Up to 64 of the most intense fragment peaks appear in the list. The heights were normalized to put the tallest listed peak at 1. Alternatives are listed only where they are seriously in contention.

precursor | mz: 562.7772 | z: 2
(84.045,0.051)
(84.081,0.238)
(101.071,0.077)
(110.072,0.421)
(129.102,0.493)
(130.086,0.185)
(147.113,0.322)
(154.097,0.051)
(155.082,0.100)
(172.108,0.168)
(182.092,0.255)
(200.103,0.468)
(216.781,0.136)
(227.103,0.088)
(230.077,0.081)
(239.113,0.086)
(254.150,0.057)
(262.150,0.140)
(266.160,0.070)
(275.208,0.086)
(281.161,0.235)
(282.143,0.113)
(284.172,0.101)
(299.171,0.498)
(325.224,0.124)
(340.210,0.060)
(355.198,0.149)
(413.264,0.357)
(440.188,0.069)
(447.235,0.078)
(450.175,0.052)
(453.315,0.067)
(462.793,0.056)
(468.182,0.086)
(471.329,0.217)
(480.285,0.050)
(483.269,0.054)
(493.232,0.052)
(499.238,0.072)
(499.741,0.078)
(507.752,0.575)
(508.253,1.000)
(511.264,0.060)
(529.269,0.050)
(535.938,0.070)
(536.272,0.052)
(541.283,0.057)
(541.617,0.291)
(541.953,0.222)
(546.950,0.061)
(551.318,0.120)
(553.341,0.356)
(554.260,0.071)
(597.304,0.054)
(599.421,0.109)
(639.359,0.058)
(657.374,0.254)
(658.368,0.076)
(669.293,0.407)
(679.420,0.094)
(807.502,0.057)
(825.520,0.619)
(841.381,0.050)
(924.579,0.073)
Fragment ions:
84.081  imm K-NH3
110.072  imm H
129.102  y1-H2O
130.086  y1-NH3
147.113  y1
230.077  b2
266.160  y2-H2O
284.172  y2
440.188  a4
447.235  y3
450.175  b4-H2O
468.182  b4
554.260  prec-NH3++
657.374  y5
841.381  b7
Peptide call: NDTHPIYHK
Probability: 0.99
Next best: none in contention
Mods: none | Chemical formula: C50H73N15O15 | Theoretical neutral mass: 1123.5411 Da | Mass error: -1.1 ppm | Explained intensity: 23% | Bonds covered: 5 of 8 | Residues the ladder does not order: N1-D2, T3-H4, P5-I6
Looks chimeric with: QAVPEKPVKK/2 at m/z 562.35, with b2 200.103, y2 275.208, b3 299.171, y4 471.329, y5 599.421, y7 825.520

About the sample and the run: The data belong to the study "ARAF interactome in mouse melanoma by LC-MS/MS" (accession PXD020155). Source organism: Mus musculus. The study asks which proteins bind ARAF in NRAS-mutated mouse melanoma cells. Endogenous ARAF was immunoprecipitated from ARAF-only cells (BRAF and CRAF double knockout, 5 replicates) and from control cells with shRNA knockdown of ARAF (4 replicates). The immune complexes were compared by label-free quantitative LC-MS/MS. The sample: strain: NRAS-mutated mouse melanoma cells; material: cultured melanoma cells; medium: HAM F-12 with 10% fetal bovine serum; extract: anti-ARAF immunoprecipitation, on-bead tryptic digest. The proteins underwent trypsin digestion. Acquisition: HCD on Q Exactive HF-X.